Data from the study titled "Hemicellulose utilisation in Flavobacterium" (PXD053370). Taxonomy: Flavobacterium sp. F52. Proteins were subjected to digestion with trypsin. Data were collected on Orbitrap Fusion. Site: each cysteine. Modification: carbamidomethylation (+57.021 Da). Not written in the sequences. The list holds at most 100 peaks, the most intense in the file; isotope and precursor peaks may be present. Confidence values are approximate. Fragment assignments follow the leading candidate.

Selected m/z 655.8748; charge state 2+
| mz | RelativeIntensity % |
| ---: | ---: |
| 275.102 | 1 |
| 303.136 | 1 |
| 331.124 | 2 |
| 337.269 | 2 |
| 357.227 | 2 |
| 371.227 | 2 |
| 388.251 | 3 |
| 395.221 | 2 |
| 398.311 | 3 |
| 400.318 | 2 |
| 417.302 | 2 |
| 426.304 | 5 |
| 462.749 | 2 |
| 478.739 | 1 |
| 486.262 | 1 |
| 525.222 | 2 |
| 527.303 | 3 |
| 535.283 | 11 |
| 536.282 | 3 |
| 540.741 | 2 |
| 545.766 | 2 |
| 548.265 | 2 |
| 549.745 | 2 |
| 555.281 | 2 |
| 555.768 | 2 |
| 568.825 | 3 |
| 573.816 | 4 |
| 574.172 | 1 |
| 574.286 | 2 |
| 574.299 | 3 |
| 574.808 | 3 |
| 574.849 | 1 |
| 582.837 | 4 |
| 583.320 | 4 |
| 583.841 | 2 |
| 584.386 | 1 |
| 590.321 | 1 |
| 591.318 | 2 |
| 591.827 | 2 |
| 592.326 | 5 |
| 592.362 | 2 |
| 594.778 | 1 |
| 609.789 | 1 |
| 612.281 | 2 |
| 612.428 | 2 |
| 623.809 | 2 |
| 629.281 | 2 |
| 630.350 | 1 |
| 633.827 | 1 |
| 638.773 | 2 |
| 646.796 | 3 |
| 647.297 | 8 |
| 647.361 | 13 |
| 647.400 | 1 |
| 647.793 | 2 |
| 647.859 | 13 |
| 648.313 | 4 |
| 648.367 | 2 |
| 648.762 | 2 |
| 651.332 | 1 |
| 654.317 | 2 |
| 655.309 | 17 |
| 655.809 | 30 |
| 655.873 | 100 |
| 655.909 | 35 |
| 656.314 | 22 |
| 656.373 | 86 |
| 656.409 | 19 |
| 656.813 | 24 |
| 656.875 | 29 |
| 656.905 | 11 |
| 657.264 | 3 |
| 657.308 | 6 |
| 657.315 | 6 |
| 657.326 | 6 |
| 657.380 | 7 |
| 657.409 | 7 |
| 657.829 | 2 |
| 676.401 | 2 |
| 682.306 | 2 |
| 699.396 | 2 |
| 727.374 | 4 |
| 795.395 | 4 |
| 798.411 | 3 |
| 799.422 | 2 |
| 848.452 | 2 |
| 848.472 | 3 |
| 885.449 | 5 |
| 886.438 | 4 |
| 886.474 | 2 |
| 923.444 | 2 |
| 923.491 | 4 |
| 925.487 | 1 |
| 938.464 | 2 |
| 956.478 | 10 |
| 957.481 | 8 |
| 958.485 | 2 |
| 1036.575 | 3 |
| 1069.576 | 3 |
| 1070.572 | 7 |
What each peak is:
388.251,y3
590.321,y5
727.374,y6
798.411,y7
885.449,y8
956.478,y9
478.739,y9++
1069.576,y10
535.283,y10++
591.827,y11++
426.304,b4
584.386,b6
923.491,b9
1036.575,b10
371.227,y3-NH3
486.262,y4-NH3
938.464,y9-H2O
583.320,y11-NH3++
573.816,b11-H2O++
574.299,b11-NH3++
398.311,a4
647.361,parent-NH3++
655.873,parent++
647.859,parent-NH3++ 13C
656.373,parent++ 13C
656.875,parent++ 13C2
957.481,y9 13C
958.485,y9 13C2
Proposed peptide: KIIASAHSDLQK - high, 99%
Monoisotopic mass: 1309.7354 Da
Mass error: -0.3 ppm
Explained intensity: 50%
Backbone bonds with an ion: 9 of 11
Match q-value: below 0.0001
Observed mass: 1309.735 Da
Order not shown by the fragments: S8-D9, Q11-K12